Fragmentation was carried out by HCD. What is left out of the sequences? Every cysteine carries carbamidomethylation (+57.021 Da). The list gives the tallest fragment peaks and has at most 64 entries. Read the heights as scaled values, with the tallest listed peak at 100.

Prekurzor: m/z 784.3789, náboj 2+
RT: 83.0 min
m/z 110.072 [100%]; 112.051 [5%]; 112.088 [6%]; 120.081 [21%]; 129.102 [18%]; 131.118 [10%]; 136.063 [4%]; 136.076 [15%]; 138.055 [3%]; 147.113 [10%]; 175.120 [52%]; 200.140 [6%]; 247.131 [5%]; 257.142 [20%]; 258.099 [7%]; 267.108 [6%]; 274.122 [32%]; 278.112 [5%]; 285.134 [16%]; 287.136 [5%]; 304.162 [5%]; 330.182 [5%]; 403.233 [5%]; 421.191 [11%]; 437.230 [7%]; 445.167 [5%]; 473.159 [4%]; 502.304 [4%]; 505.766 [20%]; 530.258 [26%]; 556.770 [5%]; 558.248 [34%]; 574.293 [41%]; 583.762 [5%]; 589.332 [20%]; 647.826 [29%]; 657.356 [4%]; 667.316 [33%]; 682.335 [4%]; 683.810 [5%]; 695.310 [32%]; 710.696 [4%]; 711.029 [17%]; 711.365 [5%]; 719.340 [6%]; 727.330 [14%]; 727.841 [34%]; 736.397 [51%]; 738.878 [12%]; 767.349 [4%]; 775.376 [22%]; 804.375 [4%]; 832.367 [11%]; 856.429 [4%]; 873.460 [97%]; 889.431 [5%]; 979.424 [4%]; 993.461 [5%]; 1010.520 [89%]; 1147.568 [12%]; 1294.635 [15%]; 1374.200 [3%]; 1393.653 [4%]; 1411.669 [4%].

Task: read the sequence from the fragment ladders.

With a charge of 2+, the precursor at m/z 784.3789 amounts to 1566.743 Da as a neutral molecule.

y series (read from the C-terminus; start 19.018, water plus a proton):
y1 175.120: +156.102 = R
y2 304.162: +129.042 = E
y3 403.233: +99.071 = V
y4 502.304: +99.071 = V
y5 589.332: +87.028 = S
y6 736.397: +147.065 = F
y7 873.460: +137.063 = H
y8 1010.520: +137.060 = H
y9 1147.568: +137.048 = H
y10 1294.635: +147.067 = F
From the last y ion to the intact peptide (MH+): 273.12 = possibly C(+57.02) + L/I, or S + W

b ladder, starting at 1.007 for a proton, read from the N-terminus:
b2 274.122: +273.115 = possibly C(+57.02) + L/I, or S + W
b3 421.191: +147.069 = F
b4 558.248: +137.057 = H
b5 695.310: +137.062 = H
b6 832.367: +137.057 = H
b7 979.424: +147.057 = F
b ion 1393.653: +414.229 = unidentified residues
Difference between MH+ less water and the last b ion: 156.09 = R

These steps get as far as <273.115>FHHHFSVVER, leaving the gaps open.

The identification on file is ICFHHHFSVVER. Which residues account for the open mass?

273.115: IC(cam), 273.115 by calculation
Calculated mass 1566.751 Da; observed 1566.743 Da.

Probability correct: 99%
Assigned peaks:
175.120 y1
304.162 y2
403.233 y3
502.304 y4
589.332 y5
736.397 y6
873.460 y7
437.230 y7++
1010.520 y8
505.766 y8++
1147.568 y9
574.293 y9++
1294.635 y10
647.826 y10++
727.841 y11++
274.122 b2
421.191 b3
558.248 b4
695.310 b5
832.367 b6
979.424 b7
1393.653 b11
287.136 y2-NH3
856.429 y7-NH3
719.340 y11-NH3++
530.258 a4
667.316 a5
804.375 a6
775.376 precursor-H2O++
257.142 int FH-CO
285.134 int FH
445.167 int CFH
110.072 imm. H
112.088 imm. R-NH3
120.081 imm. F